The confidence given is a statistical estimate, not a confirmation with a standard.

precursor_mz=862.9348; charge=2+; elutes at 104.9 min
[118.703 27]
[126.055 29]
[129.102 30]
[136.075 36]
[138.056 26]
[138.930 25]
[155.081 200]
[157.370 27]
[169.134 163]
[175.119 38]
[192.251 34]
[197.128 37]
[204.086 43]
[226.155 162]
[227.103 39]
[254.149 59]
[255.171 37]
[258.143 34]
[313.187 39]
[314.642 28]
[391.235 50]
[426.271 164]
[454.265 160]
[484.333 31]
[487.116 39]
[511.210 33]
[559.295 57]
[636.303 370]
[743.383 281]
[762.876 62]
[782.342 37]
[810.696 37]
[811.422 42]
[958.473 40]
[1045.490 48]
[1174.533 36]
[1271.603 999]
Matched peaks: [(175.119, "y1 +R"), (559.295, "y4 +PWT"), (743.383, "y6 +PS"), (958.473, "y8 +SQ"), (1045.490, "y9 +S"), (1174.533, "y10 +E"), (1271.603, "y11 +P"), (636.303, "y11++"), (762.876, "y14++ +GPV"), (258.143, "b3 +SLG"), (454.265, "b5 +PV"), (426.271, "a5"), (155.081, "internal GP"), (169.134, "internal PV-CO"), (197.128, "internal PV"), (227.103, "internal PE"), (254.149, "internal GPV")]
Ranking:
- SLGPVPESSQPSPWTR (0.99)
PTMs: none | Precursor error: +1.2 ppm | From protein: Endothelin-3 (Edn3, P48299) | Residues: 141-156 | Residues the ladder does not order: S1-L2, P4-V5, S9-Q10, P11-S12, P13-T15

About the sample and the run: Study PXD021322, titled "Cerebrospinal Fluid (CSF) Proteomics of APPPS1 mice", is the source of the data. Material from Mus musculus was analysed. Recorded for this sample: material: cerebrospinal fluid; time: adult. The enzyme used for digestion was trypsin. The peptide ions were fragmented by HCD; the mass spectrometer was Q Exactive.